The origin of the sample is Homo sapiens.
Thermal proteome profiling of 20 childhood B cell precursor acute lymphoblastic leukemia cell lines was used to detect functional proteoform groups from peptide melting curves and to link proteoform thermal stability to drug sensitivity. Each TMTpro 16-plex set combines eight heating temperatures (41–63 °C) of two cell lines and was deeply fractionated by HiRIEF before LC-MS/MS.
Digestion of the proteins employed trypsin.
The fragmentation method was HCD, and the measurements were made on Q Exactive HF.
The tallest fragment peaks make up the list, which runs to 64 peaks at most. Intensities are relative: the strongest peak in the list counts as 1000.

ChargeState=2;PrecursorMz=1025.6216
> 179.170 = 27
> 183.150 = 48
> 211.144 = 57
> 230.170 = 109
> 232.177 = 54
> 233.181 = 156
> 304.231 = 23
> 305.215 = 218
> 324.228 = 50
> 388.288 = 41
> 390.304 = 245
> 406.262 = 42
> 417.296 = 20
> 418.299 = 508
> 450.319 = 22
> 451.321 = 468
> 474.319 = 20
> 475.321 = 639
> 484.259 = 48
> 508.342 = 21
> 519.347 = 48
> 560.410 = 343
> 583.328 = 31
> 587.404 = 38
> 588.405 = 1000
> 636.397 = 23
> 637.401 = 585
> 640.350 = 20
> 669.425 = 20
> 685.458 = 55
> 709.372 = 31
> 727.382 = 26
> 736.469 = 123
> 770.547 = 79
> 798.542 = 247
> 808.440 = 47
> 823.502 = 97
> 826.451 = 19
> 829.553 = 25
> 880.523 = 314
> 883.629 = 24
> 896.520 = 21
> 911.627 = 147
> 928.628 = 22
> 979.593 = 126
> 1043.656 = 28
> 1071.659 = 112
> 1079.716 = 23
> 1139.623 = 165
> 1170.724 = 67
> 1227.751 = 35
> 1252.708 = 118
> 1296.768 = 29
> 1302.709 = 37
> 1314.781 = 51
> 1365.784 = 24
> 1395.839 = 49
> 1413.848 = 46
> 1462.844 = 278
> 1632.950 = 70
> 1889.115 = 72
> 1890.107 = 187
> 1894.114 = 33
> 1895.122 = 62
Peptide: [TMTpro]-IGLPILC[Carbamidomethyl]VGSVWK[TMTpro] - 99%
Mods: a TMTpro tag on the N-terminus, carbamidomethylation on C7 and a TMTpro tag on K13
Molecular formula: C84[13C]14H162N18[15N]4O22S
Precursor error: -0.9 ppm
Explained intensity: 84%
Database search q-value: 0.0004
Protein match: N-acetyl-D-glucosamine kinase (NAGK, Q9UJ70)
Protein positions: 262-274
Organism: Homo sapiens
Measured neutral mass: 2049.229 Da
Order not shown by the fragments: none
Explained peaks:
mz,ion
183.15,internal LP-CO
211.14,internal LP
305.22,whole tag
324.23,internal LPI
390.30,a1
418.30,b1
451.32,y1
475.32,b2
484.26,internal PILC[Carbamidomethyl]
560.41,a3
583.33,internal PILC[Carbamidomethyl]V
588.41,b3
637.40,y2
640.35,internal PILC[Carbamidomethyl]VG
685.46,b4
736.47,y3
770.55,a5
798.54,b5
823.50,y4
880.52,y5
883.63,a6
911.63,b6
979.59,y6
1043.66,a7
1071.66,b7
1139.62,y7
1170.72,b8
1227.75,b9
1252.71,y8
1296.77,b10-H2O
1314.78,b10
1365.78,y9
1395.84,b11-H2O
1413.85,b11
1462.84,y10
1632.95,y12